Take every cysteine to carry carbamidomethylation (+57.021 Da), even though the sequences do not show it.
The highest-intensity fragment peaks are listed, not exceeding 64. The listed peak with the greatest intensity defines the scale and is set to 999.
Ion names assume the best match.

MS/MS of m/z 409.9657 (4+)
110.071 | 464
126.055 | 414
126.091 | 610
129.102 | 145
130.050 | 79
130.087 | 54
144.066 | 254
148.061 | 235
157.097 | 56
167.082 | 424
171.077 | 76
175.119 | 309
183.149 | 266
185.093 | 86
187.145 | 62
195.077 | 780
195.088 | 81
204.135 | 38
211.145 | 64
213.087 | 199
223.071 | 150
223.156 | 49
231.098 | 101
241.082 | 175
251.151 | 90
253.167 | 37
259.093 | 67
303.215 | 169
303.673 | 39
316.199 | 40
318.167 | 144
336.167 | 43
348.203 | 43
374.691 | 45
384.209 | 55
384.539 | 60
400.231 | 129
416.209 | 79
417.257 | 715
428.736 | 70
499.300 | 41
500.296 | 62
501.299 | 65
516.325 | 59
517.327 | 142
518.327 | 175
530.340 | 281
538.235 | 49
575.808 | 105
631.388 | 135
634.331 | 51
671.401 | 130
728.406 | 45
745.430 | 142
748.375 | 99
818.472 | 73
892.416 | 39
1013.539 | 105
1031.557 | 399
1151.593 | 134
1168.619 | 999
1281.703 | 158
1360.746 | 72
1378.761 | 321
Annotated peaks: imm. H at 110.071 | a1 at 144.066 | int SP-CO at 157.097 | int SP-H2O at 167.082 | y1 at 175.119 | int PL-CO at 183.149 | int SP at 185.093 | int HG at 195.088 | int PL at 211.145 | int LH-CO at 223.156 | a2 at 231.098 | b2-H2O at 241.082 | int LH at 251.151 | b2 at 259.093 | y2 at 303.215 | y5++ at 316.199 | int PLH at 348.203 | y3-NH3 at 400.231 | y3 at 417.257 | y7-NH3++ at 428.736 | y4 at 530.340 | y10-H2O++ at 575.808 | y5 at 631.388 | int PLHGTQ at 634.331 | y6-NH3 at 728.406 | y6 at 745.430 | b8 at 892.416 | y9-H2O at 1013.539 | y9 at 1031.557 | y10-NH3 at 1151.593 | y10 at 1168.619 | y11 at 1281.703 | y12-H2O at 1360.746 | y12 at 1378.761
Sequences that fit:
1. [Acetyl]-ESPLHGTQNTINKR: 80%
Observed mass: 1635.834 Da

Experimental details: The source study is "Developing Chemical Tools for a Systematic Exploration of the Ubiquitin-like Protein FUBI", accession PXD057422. The analysed material came from Homo sapiens. Sample conditions: strain: HEK293T; material: cell lysate pulldown; extract: neutravidin affinity pulldown. The sample was digested using trypsin. The instrument used was Orbitrap Exploris 480. Fragment peaks have been charge-reduced to 1+ wherever their charge could be determined.